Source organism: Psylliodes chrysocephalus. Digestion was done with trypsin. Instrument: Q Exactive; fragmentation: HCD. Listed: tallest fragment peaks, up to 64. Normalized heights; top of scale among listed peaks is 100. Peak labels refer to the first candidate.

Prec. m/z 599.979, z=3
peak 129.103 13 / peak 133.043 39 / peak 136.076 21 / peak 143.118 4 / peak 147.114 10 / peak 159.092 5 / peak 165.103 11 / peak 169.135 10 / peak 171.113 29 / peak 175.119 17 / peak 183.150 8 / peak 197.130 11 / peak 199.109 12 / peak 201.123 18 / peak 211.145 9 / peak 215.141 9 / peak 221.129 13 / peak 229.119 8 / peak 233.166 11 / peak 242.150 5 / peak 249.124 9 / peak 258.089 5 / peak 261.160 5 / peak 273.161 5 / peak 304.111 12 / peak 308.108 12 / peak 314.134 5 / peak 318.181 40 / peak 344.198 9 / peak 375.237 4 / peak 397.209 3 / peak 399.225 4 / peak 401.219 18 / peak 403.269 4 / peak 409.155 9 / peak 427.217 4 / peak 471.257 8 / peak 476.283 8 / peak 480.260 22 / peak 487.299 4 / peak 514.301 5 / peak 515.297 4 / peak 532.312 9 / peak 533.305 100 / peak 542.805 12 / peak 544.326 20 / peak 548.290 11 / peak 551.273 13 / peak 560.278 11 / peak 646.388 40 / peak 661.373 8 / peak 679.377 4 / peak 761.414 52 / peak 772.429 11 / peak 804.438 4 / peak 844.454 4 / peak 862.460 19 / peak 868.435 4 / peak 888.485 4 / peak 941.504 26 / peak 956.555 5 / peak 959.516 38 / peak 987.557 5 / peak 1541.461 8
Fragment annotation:
ion	m/z
y1	175.119
y3	375.237
y4	476.283
y5	533.305
y6	646.388
y7	761.414
y8	862.460
y9	959.516
y9(2+)	480.260
y10(2+)	560.278
b2	171.113
b3	318.181
b5	532.312
b6	679.377
y5-H2O	515.297
y8-H2O	844.454
y9-H2O	941.504
y9-H2O(2+)	471.257
y10-H2O(2+)	551.273
b5-H2O	514.301
b6-H2O	661.373
a2	143.118
int LT-H2O	197.130
int PT	199.109
int TV	201.123
int LT	215.141
int TF-CO	221.129
int N[Deamidated]L	229.119
int FL-CO	233.166
int TF	249.124
int C[Carbamidomethyl]P	258.089
int FL	261.160
int FC[Carbamidomethyl]	308.108
int PTN[Deamidated]	314.134
int TFC[Carbamidomethyl]	409.155
int PTN[Deamidated]L	427.217
immonium C(cam)	133.043
Best hit: LGFLTFC[Carbamidomethyl]PTN[Deamidated]LGTTVR [99%]
PTMs: carbamidomethylation on C7 and deamidation on N10 | Explained intensity: 73% | Cleavages seen: 12 of 15 | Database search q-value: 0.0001 | Taxon: Psylliodes chrysocephalus | Stretches of unproven order: L1-G2, L4-T5, T14-V15